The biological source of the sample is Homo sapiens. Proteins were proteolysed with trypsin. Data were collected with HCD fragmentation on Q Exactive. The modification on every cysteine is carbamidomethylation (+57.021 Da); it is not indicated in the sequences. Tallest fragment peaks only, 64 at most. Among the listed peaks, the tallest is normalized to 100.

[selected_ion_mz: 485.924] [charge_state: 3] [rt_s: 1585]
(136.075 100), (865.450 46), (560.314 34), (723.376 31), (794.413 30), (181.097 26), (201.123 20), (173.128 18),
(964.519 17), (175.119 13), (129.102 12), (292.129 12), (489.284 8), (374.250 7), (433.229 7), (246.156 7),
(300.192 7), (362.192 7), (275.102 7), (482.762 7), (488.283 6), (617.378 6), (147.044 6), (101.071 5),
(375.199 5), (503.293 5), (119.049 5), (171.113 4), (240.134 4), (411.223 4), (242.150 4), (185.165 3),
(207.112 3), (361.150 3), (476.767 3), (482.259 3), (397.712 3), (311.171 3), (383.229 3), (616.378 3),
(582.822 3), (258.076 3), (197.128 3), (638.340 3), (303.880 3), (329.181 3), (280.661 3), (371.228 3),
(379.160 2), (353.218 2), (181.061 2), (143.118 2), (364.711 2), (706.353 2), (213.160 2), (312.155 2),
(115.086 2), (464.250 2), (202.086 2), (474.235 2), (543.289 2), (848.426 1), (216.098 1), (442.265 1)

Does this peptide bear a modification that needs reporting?
No, nothing to report.

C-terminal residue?
Arginine [R].

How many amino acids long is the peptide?
Length: 13 residues.

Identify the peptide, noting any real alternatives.
YQSLVAAYGEAKR
Match probability: 99%
Alternative assignments: none in contention

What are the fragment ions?
175.119: y1; 374.250: y3; 503.293: y4; 560.314: y5; 280.661: y5^2; 723.376: y6; 362.192: y6^2; 794.413: y7; 397.712: y7^2; 865.450: y8; 433.229: y8^2; 964.519: y9; 482.762: y9^2; 582.822: y11^2; 292.129: b2; 379.160: b3; 543.289: y5-NH3; 706.353: y6-NH3; 848.426: y8-NH3; 638.340: y12-NH3^2; 275.102: b2-NH3; 361.150: b3-H2O; 474.235: b4-H2O; 143.118: VA-CO internal; 171.113: VA internal; 173.128: SL-CO internal; 185.165: LV-CO internal; 201.123: SL internal; 213.160: LV internal; 216.098: QS internal; 242.150: VAA internal; 300.192: SLV internal; 311.171: QSL-H2O internal; 329.181: QSL internal; 371.228: SLVA internal; 101.071: immonium Q; 136.075: immonium Y

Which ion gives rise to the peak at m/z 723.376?
The peak at m/z 723.376 belongs to y6, i.e. the last 6 residues (YGEAKR), charge 1+.

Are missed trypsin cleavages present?
Total missed: 1 (after K12).

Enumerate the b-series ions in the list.
b2 and b3.